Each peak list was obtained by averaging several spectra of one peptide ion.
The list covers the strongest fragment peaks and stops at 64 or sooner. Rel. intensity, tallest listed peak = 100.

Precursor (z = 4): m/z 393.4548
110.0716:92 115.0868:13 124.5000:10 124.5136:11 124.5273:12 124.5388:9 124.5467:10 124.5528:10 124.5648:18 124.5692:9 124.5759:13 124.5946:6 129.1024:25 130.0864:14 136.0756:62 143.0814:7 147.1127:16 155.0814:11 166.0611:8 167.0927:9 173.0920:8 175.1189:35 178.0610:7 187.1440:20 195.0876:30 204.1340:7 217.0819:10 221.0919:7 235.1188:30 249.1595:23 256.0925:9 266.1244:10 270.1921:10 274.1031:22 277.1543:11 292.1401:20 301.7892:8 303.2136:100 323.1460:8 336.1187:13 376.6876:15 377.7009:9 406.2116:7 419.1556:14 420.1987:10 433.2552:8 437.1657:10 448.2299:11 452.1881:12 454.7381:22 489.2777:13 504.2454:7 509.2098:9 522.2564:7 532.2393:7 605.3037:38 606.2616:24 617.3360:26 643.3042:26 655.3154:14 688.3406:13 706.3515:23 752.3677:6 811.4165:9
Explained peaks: none
Ranking: unknown

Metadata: Organism of origin: Escherichia coli. Acquired with HCD fragmentation.